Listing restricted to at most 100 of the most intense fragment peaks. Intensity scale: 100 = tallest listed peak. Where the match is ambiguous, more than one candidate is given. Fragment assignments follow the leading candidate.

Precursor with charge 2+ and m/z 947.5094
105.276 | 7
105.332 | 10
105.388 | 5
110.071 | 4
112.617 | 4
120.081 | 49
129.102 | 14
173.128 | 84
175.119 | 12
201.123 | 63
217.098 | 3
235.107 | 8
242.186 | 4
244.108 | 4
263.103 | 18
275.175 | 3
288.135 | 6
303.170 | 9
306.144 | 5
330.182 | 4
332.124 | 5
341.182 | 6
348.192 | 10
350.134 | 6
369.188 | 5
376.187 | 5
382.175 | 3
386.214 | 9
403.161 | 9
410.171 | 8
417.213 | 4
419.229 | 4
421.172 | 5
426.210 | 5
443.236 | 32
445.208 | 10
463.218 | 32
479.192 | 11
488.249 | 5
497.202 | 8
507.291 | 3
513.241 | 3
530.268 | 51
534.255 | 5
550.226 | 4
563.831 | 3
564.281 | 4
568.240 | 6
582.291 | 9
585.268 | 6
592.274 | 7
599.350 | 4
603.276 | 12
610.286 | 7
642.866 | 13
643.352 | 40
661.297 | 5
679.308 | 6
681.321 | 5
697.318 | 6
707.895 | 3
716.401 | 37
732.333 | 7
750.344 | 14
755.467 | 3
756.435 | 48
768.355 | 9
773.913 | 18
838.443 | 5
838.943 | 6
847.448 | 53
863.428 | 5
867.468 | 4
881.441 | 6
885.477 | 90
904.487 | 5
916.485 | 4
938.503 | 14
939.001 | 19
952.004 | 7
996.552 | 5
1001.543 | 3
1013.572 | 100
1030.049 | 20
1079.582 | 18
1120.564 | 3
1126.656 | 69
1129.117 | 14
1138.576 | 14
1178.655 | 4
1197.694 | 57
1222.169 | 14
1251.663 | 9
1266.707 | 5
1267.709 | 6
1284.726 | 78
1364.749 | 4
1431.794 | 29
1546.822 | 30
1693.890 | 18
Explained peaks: 175.119: y1 +R, 386.214: y3 +PN, 443.236: y4 +G, 530.268: y5 +S, 643.352: y6 +L, 756.435: y7 +L, 885.477: y8 +E, 1013.572: y9 +K, 507.291: y9(2+), 1126.656: y10 +L, 563.831: y10(2+), 1197.694: y11 +A, 599.350: y11(2+), 1284.726: y12 +S, 642.866: y12(2+), 1431.794: y13 +F, 716.401: y13(2+), 1546.822: y14 +D, 773.913: y14(2+), 1693.890: y15 +F, 847.448: y15(2+), 201.123: b2 +SI, 348.192: b3 +F, 463.218: b4 +D, 610.286: b5 +F, 697.318: b6 +S, 768.355: b7 +A, 881.441: b8 +L, 1138.576: b10 +KE, 1251.663: b11 +L, 1364.749: b12 +L, 369.188: y3-17, 426.210: y4-17, 513.241: y5-17, 867.468: y8-18, 996.552: y9-17, 1266.707: y12-18, 1267.709: y12-17, 838.443: y15-18(2+), 838.943: y15-17(2+), 330.182: b3-18, 445.208: b4-18, 592.274: b5-18, 679.308: b6-18, 750.344: b7-18, 863.428: b8-18, 1120.564: b10-18, 173.128: a2, 582.291: a5, 938.503: precursor-18(2+), 939.001: precursor-17(2+), 217.098: FS-18 internal, 235.107: FS internal, 242.186: LK internal, 263.103: FD internal, 288.135: FSA-18 internal, 306.144: FSA internal, 332.124: DFS-18 internal, 350.134: DFS internal, 376.187: IFD internal, 410.171: FDF internal, 419.229: FSAL internal, 421.172: DFSA internal, 497.202: FDFS internal, 120.081: Imm-F
Call: SIFDFSALKELLSGPNR
How sure: near certain
Elemental formula: C86H136N22O26 | Monoisotopic mass: 1892.9996 Da | Error: +2.4 ppm | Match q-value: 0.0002 | Protein match: Phosphoglucomutase-1 (PGM1, P36871) | Residues: 201-217 | Taxon: Homo sapiens

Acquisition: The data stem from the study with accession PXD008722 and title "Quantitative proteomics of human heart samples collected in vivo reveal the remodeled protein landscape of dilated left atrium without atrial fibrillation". Species: Homo sapiens. Conditions of this sample: material: right atrium biopsy; clinical group: mitral valve regurgitation; fraction: 6. The protease here was trypsin. Instrument and fragmentation method: Q Exactive, HCD.